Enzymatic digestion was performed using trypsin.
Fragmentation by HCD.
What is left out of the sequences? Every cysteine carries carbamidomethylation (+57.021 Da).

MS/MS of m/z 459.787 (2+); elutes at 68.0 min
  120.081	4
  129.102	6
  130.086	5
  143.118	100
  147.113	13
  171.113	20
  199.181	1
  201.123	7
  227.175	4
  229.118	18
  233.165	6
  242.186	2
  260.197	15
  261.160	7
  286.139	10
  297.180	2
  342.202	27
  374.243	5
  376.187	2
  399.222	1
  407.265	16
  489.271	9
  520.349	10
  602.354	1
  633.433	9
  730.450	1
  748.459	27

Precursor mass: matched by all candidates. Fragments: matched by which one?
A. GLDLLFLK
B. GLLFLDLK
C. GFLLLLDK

Select A (GLDLLFLK).

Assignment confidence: 99%
Assigned peaks: {"120.081": "Imm-F", "129.102": "y1-18", "130.086": "y1-17", "143.118": "a2", "147.113": "y1", "171.113": "b2", "199.181": "internal LL-28", "201.123": "internal LD-28", "227.175": "internal LL", "229.118": "internal LD", "233.165": "internal LF-28", "242.186": "y2-18", "260.197": "y2", "261.160": "internal LF", "286.139": "b3", "342.202": "internal LDL", "374.243": "internal LLF", "399.222": "b4", "407.265": "y3", "489.271": "internal DLLF", "520.349": "y4", "633.433": "y5", "730.450": "y6-18", "748.459": "y6"}